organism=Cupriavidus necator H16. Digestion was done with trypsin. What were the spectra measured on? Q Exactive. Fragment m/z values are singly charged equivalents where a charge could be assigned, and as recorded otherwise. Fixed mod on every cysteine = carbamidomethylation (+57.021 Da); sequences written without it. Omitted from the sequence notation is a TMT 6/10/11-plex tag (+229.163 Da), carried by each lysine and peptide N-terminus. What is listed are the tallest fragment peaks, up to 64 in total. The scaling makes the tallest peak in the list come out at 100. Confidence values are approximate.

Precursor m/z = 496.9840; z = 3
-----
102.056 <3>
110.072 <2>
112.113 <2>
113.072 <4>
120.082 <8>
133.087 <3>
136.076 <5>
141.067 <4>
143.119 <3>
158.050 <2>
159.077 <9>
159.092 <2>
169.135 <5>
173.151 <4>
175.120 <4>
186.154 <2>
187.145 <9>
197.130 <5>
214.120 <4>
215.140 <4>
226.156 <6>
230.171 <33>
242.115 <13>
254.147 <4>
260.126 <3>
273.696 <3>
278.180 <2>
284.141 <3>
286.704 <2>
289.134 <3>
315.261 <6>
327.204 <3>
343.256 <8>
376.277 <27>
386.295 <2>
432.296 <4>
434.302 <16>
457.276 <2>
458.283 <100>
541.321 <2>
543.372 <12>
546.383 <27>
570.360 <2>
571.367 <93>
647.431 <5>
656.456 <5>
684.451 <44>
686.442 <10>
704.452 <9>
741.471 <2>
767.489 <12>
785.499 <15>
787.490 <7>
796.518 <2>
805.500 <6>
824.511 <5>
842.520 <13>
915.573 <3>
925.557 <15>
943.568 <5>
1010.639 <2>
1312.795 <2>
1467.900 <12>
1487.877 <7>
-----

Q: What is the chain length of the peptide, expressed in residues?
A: Length: 10 residues.

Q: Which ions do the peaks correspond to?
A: b2 458.283, b3 571.367, b4 684.451, tag ion 230.171, y3 546.383, y1 376.277, b7-18 925.557, b5 785.499, internal TGT-18 242.115, b6 842.520, b5-18 767.489, a3 543.372, y5-18 686.442, internal TG 159.077, internal IT-28 187.145, y5 704.452, b1 343.256, y6-18 787.490, y6 805.500, a1 315.261, y4 647.431, a4 656.456, b7 943.568, internal IT-18 197.130, b6-18 824.511, internal TG-18 141.067, internal IT 215.140, a7 915.573, internal TGT 260.126, y3^2 273.696

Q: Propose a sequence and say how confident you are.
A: IDIITGTLGK (prob. 0.99)

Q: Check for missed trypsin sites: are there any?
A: No.